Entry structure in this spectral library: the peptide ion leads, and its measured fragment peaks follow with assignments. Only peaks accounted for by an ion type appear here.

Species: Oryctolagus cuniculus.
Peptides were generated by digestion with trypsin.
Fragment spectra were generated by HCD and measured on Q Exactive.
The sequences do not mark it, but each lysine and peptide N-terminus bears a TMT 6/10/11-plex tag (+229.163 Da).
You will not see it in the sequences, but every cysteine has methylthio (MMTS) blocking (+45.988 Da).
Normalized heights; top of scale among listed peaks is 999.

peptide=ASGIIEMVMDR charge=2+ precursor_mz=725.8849
102.055 109 immonium E
104.053 154 immonium M
112.087 106 immonium R-NH3
175.119 999 y1
230.170 735 whole tag
273.213 189 a1
301.207 170 b1
445.261 207 b3
530.348 219 a4
558.343 321 b4
800.470 323 b6
931.509 152 b7
Confidence: near certain

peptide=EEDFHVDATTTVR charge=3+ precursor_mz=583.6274
110.072 999 immonium H
112.087 37 immonium R-NH3
120.081 226 immonium F
158.092 89 y1-NH3
175.119 268 y1
201.123 24 internal TV
209.139 39 internal HV-CO
230.170 169 whole tag
237.134 17 internal HV
257.139 32 internal FH-CO
274.187 18 y2
285.134 55 internal FH
331.218 76 a1
358.207 19 y3-NH3
359.212 97 b1
444.208 65 b5^2
476.280 18 y4
488.256 29 b2
551.253 23 b7^2
577.329 34 y5
603.282 494 b3
648.366 135 y6
722.354 72 a4
745.381 19 y7-H2O
750.351 270 b4
763.393 175 y7
862.462 84 y8
Confidence: near certain

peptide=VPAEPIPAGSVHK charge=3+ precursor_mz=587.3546
102.055 138 immonium E
110.072 199 immonium H
141.102 151 internal PA-CO
169.097 161 internal PA
226.118 83 internal PAG
230.170 371 whole tag
257.171 229 y2^2
298.140 144 internal PAE
301.243 146 a1
306.705 39 y3^2
313.150 101 internal PAGS
329.238 387 b1
350.221 30 y4^2
376.275 389 y1
378.731 85 y5^2
395.191 87 internal PAEP
414.249 39 y6^2
462.776 130 y7^2
497.328 228 b3
513.334 413 y2
549.276 33 internal PAGSVH
598.376 73 a4
612.400 58 y3
626.370 999 b4
699.432 44 y4
723.420 98 b5
756.454 117 y5
808.508 102 a6
827.490 85 y6
836.505 183 b6
906.532 29 y7-H2O
924.544 293 y7
Confidence: near certain

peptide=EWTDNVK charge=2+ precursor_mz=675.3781
159.092 116 immonium W
230.170 999 whole tag
331.217 271 a1
359.213 879 b1
376.275 418 y1
475.342 162 y2
517.297 88 a2
545.293 115 b2
589.388 472 y3
646.343 144 b3
761.365 428 b4
805.461 172 y5
875.409 169 b5
991.543 165 y6
Confidence: near certain

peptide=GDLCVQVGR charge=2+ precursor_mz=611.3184
101.071 264 immonium Q
112.087 351 immonium R-NH3
157.097 138 internal VG
158.092 644 y1-NH3
175.119 999 y1
200.138 187 internal VQ-CO
215.113 346 y2-NH3
228.134 218 internal VQ
230.170 581 whole tag
232.140 188 y2
331.210 129 y3
402.218 681 b2
515.301 399 b3
558.338 152 y5
602.314 145 parent-H2O^2
664.298 968 b4
735.370 289 a5
763.365 461 b5
820.415 522 y7
891.423 440 b6
Confidence: near certain